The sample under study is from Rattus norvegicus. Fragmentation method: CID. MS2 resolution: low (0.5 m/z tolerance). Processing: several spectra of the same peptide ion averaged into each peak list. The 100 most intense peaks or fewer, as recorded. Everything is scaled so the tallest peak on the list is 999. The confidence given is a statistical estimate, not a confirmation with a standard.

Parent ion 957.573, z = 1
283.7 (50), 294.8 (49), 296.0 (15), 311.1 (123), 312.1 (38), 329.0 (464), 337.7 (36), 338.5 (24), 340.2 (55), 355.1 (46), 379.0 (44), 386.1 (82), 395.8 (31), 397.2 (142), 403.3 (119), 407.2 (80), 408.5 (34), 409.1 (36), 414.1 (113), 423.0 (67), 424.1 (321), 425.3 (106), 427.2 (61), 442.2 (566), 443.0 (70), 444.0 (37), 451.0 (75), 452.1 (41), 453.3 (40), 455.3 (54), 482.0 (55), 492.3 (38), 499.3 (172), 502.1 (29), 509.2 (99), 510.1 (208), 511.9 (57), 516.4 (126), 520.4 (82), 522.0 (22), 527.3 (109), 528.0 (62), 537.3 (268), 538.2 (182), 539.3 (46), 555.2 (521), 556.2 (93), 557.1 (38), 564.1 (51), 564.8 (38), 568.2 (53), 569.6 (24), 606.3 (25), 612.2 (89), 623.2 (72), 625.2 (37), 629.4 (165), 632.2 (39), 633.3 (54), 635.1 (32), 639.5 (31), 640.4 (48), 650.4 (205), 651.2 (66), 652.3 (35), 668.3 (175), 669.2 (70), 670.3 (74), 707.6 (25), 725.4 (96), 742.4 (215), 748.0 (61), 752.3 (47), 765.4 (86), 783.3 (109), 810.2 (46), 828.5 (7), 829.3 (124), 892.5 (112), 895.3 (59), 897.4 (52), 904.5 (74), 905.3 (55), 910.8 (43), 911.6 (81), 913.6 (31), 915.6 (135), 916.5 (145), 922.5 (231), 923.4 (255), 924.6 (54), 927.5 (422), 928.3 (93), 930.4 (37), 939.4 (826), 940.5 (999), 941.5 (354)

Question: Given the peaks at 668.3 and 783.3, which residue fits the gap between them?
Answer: For a gap of 115.0, the match is aspartate (D), with residue mass 115.0.

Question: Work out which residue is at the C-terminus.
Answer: R, that is, arginine.

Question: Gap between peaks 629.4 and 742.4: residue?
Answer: That is a gap of 113.0, so it matches leucine or isoleucine (L/I) (residue mass 113.1).

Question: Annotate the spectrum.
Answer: y3 +LDR (403.3); y5 +LI (629.4); y6 +L (742.4); b3 +SQL (329.0); b4 +L (442.2); b5 +I (555.2); b6 +L (668.3); b7 +D (783.3); y3-NH3 (386.1); b4-H2O (424.1); b5-H2O (537.3); b6-H2O (650.4); b7-H2O (765.4); a5 (527.3); prec-H2O (939.4); prec-NH3 (940.5); b4-H2O 13C (425.3); b5 13C (556.2); b6 13C (669.2)

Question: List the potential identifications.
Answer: SQLLILDR
Match confidence: near certain

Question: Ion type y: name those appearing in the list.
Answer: y3, y5 and y6.

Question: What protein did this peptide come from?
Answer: Syntaxin-binding protein 1 (Stxbp1, P61765), residues 228 to 235.

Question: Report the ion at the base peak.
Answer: m/z 940.5 is assigned as prec-NH3, that is, the whole peptide after loss of ammonia.